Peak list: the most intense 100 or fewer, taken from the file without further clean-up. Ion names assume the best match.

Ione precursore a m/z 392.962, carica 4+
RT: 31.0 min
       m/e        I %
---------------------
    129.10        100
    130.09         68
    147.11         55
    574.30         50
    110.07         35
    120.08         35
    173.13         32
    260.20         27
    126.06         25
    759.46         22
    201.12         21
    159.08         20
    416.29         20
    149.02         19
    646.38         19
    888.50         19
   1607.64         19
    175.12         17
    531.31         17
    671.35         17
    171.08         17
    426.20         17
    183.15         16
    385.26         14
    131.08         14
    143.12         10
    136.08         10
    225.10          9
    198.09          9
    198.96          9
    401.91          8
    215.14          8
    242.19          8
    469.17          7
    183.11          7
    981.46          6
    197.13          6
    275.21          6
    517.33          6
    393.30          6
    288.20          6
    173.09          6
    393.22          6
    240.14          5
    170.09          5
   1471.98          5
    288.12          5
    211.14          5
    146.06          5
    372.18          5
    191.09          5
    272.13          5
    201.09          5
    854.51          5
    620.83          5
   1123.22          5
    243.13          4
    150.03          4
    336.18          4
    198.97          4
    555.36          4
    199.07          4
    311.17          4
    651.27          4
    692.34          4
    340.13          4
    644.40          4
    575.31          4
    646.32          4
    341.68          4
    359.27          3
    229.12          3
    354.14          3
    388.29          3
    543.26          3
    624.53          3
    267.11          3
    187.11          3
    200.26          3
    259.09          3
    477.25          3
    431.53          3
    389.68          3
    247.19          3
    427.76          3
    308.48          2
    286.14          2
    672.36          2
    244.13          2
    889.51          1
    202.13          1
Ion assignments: 147.11 is y(1) +K, 260.20 is y(2) +I, 359.27 is y(3) +V, 416.29 is y(4) +G, 531.31 is y(5) +D, 644.40 is y(6) +I, 620.83 is y(11)(2+), 129.10 is y(1)-18, 130.09 is y(1)-17, 242.19 is y(2)-18, 198.09 is b(2)-18, 199.07 is b(2)-17, 311.17 is b(3)-18, 426.20 is b(4)-18, 651.27 is b(6)-17, 646.32 is b(12)-18(2+), 272.13 is int(DGV), 286.14 is int(IDG), 340.13 is int(DSH), 354.14 is int(SHE), 469.17 is int(DSHE), 110.07 is H immonium
Candidate: QSLDSHEKIDGVIK
Confidence: firm
Chemical formula: C67H113N19O24
Intensity explained: 39%
Backbone bonds with an ion: 7 of 13
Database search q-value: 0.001
Protein: Protein kinase domain-containing protein (A0A3Q0KTA0)
Residues: 163-176
Protein's organism: Schistosoma mansoni
Neutral mass: 1567.819 Da
Order not fixed by the main ion series: Q1-L3, D4-K8
Apparently also in the isolation window: MSAEIEELKK [z=3] - 275.21 is y(2), 388.29 is y(3), 517.33 is y(4), 646.38 is y(5), 759.46 is y(6), 888.50 is y(7)

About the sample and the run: The sample originates from Schistosoma mansoni. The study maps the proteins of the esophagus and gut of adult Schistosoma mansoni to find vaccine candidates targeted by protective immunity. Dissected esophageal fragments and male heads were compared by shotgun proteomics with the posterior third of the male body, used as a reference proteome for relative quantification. Conditions of this sample: material: esophageal fragment; time: adult, 45 days after mouse infection. Proteolysis was carried out with trypsin.